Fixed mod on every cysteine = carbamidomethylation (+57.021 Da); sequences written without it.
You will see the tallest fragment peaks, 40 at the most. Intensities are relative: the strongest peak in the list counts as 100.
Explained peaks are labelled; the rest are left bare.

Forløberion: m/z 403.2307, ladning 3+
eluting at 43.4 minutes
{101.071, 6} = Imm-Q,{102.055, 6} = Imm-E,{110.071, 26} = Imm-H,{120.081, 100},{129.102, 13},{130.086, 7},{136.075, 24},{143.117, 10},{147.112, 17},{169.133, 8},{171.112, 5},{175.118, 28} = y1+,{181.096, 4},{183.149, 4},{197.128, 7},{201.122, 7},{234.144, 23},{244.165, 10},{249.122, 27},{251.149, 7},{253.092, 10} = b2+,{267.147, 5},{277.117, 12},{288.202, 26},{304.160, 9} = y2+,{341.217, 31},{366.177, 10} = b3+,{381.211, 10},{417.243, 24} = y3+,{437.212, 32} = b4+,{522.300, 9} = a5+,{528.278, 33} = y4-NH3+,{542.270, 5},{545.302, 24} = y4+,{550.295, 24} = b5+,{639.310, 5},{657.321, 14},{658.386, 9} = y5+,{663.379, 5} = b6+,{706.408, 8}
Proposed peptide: HDLALLQLER (99%)
PTMs: none
Calculated mass: 1206.6721 Da
Error: -1.5 ppm
Explained intensity: 39%
Bond coverage: 8 of 9
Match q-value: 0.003
Source protein: Chymotrypsinogen B-like (LOC116305519, A0A6P8IZF8)
Position in protein: 115-124
Observed mass: 1206.670 Da

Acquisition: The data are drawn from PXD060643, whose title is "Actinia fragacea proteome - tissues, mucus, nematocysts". The sample material stems from Actinia fragacea. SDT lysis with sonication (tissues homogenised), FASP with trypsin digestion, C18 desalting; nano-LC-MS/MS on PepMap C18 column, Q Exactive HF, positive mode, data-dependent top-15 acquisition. Conditions of this sample: extract: SDT buffer protein extract, trypsin digest. The sample was digested using trypsin. MS instrument: Q Exactive HF | fragmentation: HCD.